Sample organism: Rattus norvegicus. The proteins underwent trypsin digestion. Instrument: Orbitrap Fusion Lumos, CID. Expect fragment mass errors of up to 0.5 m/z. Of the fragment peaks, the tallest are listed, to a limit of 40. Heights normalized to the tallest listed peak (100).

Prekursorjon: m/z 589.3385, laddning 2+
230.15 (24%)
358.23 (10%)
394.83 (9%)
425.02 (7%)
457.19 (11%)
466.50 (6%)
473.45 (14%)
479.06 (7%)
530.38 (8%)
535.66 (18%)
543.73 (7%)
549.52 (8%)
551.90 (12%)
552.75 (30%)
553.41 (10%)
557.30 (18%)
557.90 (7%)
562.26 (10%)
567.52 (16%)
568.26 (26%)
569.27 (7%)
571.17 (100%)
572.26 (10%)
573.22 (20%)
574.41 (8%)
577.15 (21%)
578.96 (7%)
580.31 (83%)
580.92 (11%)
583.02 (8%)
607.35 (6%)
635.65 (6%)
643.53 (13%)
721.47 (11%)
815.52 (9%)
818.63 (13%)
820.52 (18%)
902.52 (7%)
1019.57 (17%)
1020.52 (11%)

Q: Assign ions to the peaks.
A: 721.47 (y7), 820.52 (y8 +V), 358.23 (b1 +(+229.16)-Q), 457.19 (b2 +V), 643.53 (b4 +SV), 815.52 (b6 +TA), 902.52 (b7 +S), 580.31 (prec-H2O++)

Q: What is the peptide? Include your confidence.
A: (+229.16)-QVSVTASTR
Match confidence: firm

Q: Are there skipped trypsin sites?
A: The peptide contains none.

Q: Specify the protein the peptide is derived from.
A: Clustered mitochondria protein homolog (Cluh, A0A0U1RRV5), residues 286 to 294; number of other genes with the same peptide: 1.